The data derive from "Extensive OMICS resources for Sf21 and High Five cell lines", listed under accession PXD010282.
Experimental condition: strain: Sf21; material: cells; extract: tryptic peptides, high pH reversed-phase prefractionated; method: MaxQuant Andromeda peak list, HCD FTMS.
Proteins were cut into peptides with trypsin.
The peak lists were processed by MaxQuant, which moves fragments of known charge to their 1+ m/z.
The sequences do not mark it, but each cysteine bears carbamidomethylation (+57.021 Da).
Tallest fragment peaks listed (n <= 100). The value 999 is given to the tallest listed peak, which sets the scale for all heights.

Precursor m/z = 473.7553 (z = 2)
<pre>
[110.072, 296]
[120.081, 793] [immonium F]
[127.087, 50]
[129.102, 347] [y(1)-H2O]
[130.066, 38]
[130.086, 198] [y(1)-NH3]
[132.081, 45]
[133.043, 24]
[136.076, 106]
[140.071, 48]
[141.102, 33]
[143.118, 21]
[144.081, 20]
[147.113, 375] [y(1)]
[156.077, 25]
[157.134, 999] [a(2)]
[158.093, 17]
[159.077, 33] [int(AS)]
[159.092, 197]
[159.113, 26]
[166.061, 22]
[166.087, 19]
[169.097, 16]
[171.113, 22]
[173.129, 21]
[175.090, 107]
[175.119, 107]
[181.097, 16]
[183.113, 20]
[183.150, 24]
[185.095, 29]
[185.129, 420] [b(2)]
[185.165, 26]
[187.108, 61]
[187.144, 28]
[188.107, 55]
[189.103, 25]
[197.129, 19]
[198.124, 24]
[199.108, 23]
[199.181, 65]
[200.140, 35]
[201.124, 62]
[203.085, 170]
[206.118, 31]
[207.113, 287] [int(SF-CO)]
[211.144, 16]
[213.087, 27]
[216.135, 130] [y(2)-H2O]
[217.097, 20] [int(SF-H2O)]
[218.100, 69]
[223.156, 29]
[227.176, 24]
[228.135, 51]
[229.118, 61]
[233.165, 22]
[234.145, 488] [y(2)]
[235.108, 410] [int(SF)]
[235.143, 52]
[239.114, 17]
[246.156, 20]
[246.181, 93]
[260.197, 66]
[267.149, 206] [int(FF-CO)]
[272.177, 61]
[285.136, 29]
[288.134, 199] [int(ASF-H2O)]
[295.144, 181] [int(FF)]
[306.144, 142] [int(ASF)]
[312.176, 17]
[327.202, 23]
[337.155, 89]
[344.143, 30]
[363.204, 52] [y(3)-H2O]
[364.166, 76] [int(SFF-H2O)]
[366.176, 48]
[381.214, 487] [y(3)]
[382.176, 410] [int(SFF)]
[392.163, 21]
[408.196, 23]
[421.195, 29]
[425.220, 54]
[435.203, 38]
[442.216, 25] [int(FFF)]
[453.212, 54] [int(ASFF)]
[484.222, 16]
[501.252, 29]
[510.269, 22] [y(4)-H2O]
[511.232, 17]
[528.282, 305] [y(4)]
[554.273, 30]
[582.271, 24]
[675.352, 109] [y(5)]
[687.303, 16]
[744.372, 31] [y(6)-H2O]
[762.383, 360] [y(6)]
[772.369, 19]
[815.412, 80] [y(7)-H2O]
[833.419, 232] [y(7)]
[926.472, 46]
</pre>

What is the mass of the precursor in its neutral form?
Multiplying (m/z − 1.00728) by 2 gives a neutral mass of 945.496 Da.

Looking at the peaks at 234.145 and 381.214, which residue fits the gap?
Observed difference: 147.069. Matching residue: phenylalanine (F). Residue mass: 147.068.

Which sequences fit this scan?
1. LASFFFSK (0.99)

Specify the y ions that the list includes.
y1, y2, y3, y4, y5, y6 and y7.

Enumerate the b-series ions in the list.
b2.